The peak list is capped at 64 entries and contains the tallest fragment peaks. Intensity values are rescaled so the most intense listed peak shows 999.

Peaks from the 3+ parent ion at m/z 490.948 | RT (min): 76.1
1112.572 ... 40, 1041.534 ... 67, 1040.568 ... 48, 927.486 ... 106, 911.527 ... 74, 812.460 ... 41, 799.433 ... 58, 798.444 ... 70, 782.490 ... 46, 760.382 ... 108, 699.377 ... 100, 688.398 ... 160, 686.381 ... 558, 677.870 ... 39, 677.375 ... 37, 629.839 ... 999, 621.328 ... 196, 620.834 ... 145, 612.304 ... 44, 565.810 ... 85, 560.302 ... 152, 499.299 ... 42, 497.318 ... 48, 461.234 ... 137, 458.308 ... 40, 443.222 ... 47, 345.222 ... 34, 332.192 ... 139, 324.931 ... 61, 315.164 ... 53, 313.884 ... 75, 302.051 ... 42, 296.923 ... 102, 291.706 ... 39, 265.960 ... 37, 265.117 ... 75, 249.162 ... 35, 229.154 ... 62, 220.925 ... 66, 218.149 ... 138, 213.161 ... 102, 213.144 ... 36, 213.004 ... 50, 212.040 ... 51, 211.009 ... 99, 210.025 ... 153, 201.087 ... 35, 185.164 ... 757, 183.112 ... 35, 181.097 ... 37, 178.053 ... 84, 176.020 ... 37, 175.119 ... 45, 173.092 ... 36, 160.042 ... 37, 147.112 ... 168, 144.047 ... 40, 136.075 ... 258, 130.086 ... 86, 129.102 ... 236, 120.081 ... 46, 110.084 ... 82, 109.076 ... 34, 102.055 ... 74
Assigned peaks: 147.112 = y1 | 218.149 = y2 | 332.192 = y3 | 461.234 = y4 | 560.302 = y5 | 760.382 = y7 | 565.810 = y10(2+) | 629.839 = y11(2+) | 686.381 = y12(2+) | 213.161 = b2 | 497.318 = b4 | 249.162 = b4(2+) | 782.490 = b7 | 911.527 = b8 | 129.102 = y1-H2O | 130.086 = y1-NH3 | 315.164 = y3-NH3 | 443.222 = y4-H2O | 620.834 = y11-H2O(2+) | 621.328 = y11-NH3(2+) | 677.375 = y12-H2O(2+) | 677.870 = y12-NH3(2+) | 185.164 = a2 | 173.092 = TA internal | 201.087 = AE internal | 499.299 = QRLT internal | 102.055 = immonium E
Peptide: VIQRLTAEVENAK
Assignment confidence: 99%
Elemental formula: C63H111N19O21
Calculated mass: 1469.8202 Da
Backbone bonds with an ion: 11 of 12
Order not shown by the fragments: L5-T6

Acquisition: Species in the dataset: Homo sapiens and Mus musculus. Protease: trypsin. The measurements were made on Q Exactive.